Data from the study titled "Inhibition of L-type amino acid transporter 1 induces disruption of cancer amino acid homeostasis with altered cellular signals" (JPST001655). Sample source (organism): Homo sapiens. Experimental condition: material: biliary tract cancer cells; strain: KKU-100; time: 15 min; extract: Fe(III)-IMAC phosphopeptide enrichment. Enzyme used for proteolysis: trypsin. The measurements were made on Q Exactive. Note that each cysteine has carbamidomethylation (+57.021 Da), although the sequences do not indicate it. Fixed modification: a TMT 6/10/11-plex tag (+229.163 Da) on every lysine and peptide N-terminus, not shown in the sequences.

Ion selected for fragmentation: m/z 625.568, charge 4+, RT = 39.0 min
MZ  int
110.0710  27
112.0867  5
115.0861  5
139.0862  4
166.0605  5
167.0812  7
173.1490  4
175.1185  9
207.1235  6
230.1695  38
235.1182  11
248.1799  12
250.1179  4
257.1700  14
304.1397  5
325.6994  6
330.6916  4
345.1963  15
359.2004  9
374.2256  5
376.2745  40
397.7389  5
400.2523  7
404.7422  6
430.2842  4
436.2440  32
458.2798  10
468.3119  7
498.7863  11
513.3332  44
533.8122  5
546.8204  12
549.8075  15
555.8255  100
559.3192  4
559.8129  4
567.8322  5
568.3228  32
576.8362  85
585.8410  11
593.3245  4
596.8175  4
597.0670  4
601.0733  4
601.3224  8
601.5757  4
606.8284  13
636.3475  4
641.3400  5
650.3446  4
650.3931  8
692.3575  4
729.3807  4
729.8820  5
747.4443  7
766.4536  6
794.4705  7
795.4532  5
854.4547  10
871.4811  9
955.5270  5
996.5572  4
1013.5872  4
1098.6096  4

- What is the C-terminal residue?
  Lysine [K].

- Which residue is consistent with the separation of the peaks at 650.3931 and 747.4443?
  A residue mass of 97.0528, that of proline (P), matches the observed gap of 97.0512.

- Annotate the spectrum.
  y2 = 513.33; y1 = 376.27; whole tag = 230.17; b6^2 = 436.24; Imm-H = 110.07; b8^2 = 549.81; y2^2 = 257.17; b9^2 = 606.83; b6-NH3 = 854.45; b6 = 871.48; parent-H3PO4^4 13C = 601.32; y3 = 650.39; b2-NH3 = 468.31; y4 = 747.44; y3^2 = 325.70; b10-H2O^2 = 641.34; y4^2 = 374.23; Imm-R-NH3 = 112.09; b12^2 13C = 729.88; b10^2 = 650.34; b8 = 1098.61; parent-H3PO4^4 13C2 = 601.58; b12^2 = 729.38; b11-NH3^2 = 692.36; parent-H3PO4^4 = 601.07

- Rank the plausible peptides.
  VRPSSDLNNSTGQS(+79.97)PHHK [probable, 95%]

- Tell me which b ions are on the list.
  b6, b8, b9, b10 and b12.

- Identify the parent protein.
  MAP/microtubule affinity-regulating kinase 3 (MARK3, P27448), residues 387 to 404.

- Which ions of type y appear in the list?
  y1, y2, y3 and y4.

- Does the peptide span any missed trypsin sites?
  No site was missed.